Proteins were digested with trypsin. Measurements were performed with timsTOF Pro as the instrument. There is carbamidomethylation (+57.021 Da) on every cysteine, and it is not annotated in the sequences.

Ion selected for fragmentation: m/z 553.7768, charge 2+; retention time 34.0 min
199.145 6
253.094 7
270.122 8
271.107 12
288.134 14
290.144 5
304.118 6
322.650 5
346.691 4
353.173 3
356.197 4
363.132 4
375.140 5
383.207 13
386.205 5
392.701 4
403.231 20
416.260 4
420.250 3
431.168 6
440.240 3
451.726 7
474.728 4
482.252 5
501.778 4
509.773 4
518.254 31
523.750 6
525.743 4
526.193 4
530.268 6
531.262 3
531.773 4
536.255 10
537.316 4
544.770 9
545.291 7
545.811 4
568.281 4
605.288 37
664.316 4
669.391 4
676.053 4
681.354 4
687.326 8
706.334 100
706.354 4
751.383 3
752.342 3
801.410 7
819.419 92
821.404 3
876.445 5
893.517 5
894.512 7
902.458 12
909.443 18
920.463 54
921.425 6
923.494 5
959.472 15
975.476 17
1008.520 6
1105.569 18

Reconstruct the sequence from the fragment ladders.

Neutral precursor mass: 1105.539 Da, from m/z 553.7768 at charge 2+.

The y ions, taken from the C-terminus, build up from water plus a proton (19.018):
y2 290.144: +271.126 = a gap that fits D + R (order open)
y3 403.231: +113.087 = L/I
y4 518.254: +115.023 = D
y5 605.288: +87.034 = S
y6 706.334: +101.046 = T
y7 819.419: +113.085 = L/I
y8 920.463: +101.044 = T
The whole peptide (MH+) lies 186.08 above the last y ion, matching W

These singly charged ions give only part of the sequence: WTLTSDL[271.126 Da]. Read L as L or I.

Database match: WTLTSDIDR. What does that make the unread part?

- DR: calculated 271.128, observed 271.126
Total: 1105.540 Da calculated, 1105.539 Da from the precursor.

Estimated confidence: 0.99
What each peak is:
- 290.144: y2 +DR
- 403.231: y3 +I
- 518.254: y4 +D
- 605.288: y5 +S
- 706.334: y6 +T
- 819.419: y7 +L
- 920.463: y8 +T
- 288.134: b2 +WT
- 386.205: y3-NH3
- 801.410: y7-H2O
- 902.458: y8-H2O
- 451.726: y8-H2O²⁺
- 270.122: b2-H2O
- 383.207: b3-H2O
- 544.770: prec-H2O²⁺